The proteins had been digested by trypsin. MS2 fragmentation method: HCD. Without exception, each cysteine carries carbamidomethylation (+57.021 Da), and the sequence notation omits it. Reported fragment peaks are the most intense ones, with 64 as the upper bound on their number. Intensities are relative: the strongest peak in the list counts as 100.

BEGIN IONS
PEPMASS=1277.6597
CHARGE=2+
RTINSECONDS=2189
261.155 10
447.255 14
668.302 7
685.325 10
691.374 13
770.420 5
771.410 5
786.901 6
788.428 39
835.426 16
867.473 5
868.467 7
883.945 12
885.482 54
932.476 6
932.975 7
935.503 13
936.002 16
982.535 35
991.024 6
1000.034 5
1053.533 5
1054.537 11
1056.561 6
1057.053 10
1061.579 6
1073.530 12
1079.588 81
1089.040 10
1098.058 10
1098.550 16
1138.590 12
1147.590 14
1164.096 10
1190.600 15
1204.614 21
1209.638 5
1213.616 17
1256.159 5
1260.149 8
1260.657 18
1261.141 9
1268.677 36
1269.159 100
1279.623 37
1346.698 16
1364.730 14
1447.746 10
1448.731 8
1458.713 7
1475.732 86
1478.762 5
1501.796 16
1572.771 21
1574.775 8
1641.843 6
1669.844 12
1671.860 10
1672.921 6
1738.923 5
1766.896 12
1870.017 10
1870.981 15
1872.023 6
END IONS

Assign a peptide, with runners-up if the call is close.
INSQNQPTGIHREPPPPPFSVNK [99%]

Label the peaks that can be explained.
261.16 [y2+], 447.26 [y4+], 668.30 [b6-NH3+], 685.33 [b6+], 691.37 [y6+], 770.42 [y7-H2O+], 771.41 [y7-NH3+], 786.90 [b14++], 788.43 [y7+], 835.43 [b15++], 867.47 [y8-H2O+], 868.47 [y8-NH3+], 883.95 [b16++], 885.48 [y8+], 932.48 [b17++], 932.98 [b17++ isotope], 935.50 [y17++], 936.00 [y17++ isotope], 982.54 [y9+], 991.02 [y18-NH3++], 1053.53 [b10+], 1054.54 [b19++], 1056.56 [y19++], 1061.58 [y10-H2O+], 1079.59 [y10+], 1089.04 [b20-H2O++], 1098.06 [b20++], 1138.59 [b21-H2O++], 1147.59 [b21++], 1164.10 [y21++], 1190.60 [b11+], 1204.61 [b22++], 1269.16 [precursor-NH3++], 1346.70 [b12+], 1364.73 [y12+], 1447.75 [a13+], 1458.71 [b13-NH3+], 1475.73 [b13+], 1501.80 [y13+], 1572.77 [b14+], 1641.84 [a15+], 1669.84 [b15+], 1766.90 [b16+], 1870.02 [y17+]

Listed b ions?
b6, b10, b11, b12, b13, b14, b15, b16, b17, b19, b20, b21 and b22.